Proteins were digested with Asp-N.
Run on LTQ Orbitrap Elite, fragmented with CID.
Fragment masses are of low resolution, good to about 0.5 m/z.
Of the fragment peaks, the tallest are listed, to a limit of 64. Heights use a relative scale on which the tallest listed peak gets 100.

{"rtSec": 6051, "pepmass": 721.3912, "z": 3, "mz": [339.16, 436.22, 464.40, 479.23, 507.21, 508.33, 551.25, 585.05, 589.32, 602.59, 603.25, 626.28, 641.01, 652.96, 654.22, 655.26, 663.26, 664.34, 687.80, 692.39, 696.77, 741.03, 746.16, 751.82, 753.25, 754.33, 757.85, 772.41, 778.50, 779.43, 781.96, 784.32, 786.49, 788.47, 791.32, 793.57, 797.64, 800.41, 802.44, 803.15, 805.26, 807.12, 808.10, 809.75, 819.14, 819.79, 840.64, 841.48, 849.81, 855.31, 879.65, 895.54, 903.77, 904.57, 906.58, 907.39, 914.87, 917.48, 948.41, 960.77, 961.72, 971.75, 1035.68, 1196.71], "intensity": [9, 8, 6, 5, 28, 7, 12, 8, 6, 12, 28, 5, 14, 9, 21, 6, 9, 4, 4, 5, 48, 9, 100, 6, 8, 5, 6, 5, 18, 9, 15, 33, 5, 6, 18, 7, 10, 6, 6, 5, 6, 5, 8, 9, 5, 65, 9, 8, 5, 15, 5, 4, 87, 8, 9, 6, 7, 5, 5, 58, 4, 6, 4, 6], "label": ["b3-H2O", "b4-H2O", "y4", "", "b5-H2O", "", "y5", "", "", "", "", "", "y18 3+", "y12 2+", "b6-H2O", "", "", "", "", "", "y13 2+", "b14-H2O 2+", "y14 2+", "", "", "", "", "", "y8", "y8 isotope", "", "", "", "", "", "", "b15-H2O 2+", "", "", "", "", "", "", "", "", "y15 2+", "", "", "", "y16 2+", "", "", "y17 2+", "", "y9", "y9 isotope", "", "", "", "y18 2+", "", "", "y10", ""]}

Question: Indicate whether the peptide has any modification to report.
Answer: No, nothing to report.

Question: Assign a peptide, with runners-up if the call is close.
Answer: EINPAFVSRLEQGGISFIGK, firm

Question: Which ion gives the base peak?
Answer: m/z 746.16 represents y14 2+, namely the last 14 residues (VSRLEQGGISFIGK), charge 2+.

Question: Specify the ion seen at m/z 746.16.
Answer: The ion y14 2+ gives the peak at m/z 746.16; it corresponds to the last 14 residues (VSRLEQGGISFIGK), charge 2+.